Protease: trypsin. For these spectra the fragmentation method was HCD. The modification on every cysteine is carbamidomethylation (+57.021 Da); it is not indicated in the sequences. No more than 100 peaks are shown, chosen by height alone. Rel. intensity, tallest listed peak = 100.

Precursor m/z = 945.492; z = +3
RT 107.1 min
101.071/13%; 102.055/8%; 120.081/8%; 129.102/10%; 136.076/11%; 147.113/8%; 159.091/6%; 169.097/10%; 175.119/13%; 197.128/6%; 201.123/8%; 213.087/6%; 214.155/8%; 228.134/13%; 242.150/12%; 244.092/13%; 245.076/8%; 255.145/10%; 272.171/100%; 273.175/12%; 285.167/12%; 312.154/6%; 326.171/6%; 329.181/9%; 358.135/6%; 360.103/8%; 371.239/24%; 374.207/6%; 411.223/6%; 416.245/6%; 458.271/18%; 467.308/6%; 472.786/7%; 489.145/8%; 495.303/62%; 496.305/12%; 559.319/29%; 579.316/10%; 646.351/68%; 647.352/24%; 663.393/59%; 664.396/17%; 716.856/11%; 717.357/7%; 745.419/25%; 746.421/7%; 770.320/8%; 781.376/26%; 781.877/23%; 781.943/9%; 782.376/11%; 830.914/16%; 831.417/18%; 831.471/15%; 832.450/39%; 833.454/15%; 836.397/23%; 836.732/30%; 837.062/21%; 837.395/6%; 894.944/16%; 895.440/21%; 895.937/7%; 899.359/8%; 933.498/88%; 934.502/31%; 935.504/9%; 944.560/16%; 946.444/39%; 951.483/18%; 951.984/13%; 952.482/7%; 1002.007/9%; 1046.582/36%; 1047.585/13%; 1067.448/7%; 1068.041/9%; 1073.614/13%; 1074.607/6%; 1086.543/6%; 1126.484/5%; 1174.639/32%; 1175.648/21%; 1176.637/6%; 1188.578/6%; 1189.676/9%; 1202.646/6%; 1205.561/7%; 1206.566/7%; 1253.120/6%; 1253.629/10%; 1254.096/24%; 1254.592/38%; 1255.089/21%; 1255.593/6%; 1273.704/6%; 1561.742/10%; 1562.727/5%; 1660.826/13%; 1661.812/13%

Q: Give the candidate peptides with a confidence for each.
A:
  RGAPLPAPALEEDDEVQITSVSTSVPR (99%)

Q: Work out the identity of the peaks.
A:
- 101.071: immonium Q
- 102.055: immonium E
- 169.097: int AP
- 175.119: y1
- 197.128: int VP
- 214.155: int QI-CO
- 228.134: int VQ
- 242.150: int QI
- 245.076: int ED
- 255.145: y2-NH3
- 272.171: y2
- 273.175: y2 13C
- 285.167: b3
- 360.103: int EDD
- 371.239: y3
- 411.223: int PALE
- 416.245: b9++
- 458.271: y4
- 467.308: a5
- 472.786: b10++
- 489.145: int EEDD
- 495.303: b5
- 496.305: b5 13C
- 559.319: y5
- 579.316: y11-NH3++
- 646.351: y6
- 647.352: y6 13C
- 663.393: b7
- 664.396: b7 13C
- 716.856: b14++
- 717.357: b14++ 13C
- 745.419: y7
- 746.421: y7 13C
- 781.376: b15++
- 781.877: b15++ 13C
- 782.376: b15++ 13C2
- 830.914: b16++
- 831.417: b16++ 13C
- 832.450: y8
- 833.454: y8 13C
- 894.944: b17++
- 895.440: b17++ 13C
- 895.937: b17++ 13C2
- 933.498: y9
- 934.502: y9 13C
- 935.504: y9 13C2
- 951.483: b18++
- 951.984: b18++ 13C
- 952.482: b18++ 13C2
- 1002.007: b19++
- 1046.582: y10
- 1047.585: y10 13C
- 1073.614: b11
- 1086.543: y20++
- 1174.639: y11
- 1175.648: y11 13C
- 1202.646: b12
- 1273.704: y12
- 1561.742: b15
- 1660.826: b16

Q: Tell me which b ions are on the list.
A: b3, b5, b7, b9, b10, b11, b12, b14, b15, b16, b17, b18 and b19.

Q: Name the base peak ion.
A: The signal at m/z 272.171 is annotated y2: the last 2 residues (PR), charge 1+.